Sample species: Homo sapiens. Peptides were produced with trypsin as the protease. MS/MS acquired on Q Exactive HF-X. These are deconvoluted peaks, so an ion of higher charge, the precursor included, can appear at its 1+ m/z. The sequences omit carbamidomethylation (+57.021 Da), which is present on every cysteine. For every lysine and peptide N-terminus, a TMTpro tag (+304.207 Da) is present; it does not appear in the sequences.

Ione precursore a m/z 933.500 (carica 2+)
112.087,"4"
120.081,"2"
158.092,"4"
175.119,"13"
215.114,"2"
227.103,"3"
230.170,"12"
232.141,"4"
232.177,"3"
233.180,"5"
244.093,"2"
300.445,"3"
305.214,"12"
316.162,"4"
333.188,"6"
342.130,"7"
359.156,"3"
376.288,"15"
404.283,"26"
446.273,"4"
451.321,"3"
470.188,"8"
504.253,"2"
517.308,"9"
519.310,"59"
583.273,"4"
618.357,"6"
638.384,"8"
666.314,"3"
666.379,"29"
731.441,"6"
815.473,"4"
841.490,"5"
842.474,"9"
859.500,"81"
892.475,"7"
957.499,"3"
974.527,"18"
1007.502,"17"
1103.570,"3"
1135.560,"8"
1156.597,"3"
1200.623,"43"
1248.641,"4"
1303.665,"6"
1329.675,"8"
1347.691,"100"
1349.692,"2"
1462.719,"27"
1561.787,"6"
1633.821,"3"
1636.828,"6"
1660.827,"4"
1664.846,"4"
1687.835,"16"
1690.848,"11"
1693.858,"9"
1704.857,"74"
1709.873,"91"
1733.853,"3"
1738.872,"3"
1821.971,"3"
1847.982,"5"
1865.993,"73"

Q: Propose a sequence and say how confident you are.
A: VDFPQ(deam)DQLTALTGR, probability 99%

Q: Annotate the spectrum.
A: [(1347.691, "y12"), (859.500, "y8"), (1865.993, "prec"), (519.310, "b2"), (1200.623, "y11"), (666.379, "b3"), (1462.719, "y13"), (404.283, "b1"), (974.527, "y9"), (1007.502, "b6"), (376.288, "a1"), (175.119, "y1"), (305.214, "whole tag"), (842.474, "y8-NH3"), (517.308, "y5"), (470.188, "internal-PQ(deam)DQ"), (638.384, "a3"), (1329.675, "y12-H2O"), (1135.560, "b7"), (342.130, "internal-PQ(deam)D"), (892.475, "b5"), (731.441, "y7"), (333.188, "y3"), (618.357, "y6"), (841.490, "y8-H2O"), (316.162, "y3-NH3"), (232.141, "y2"), (446.273, "y4"), (1248.641, "b8"), (158.092, "y1-NH3"), (583.273, "internal-PQ(deam)DQL"), (112.087, "imm. R-NH3"), (1103.570, "y10"), (227.103, "internal-PQ(deam)"), (957.499, "y9-NH3"), (1349.692, "b9"), (244.093, "internal-DQ"), (215.114, "y2-NH3"), (120.081, "imm. F")]

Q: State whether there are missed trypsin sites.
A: Count: 0.

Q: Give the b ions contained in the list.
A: b1, b2, b3, b5, b6, b7, b8 and b9.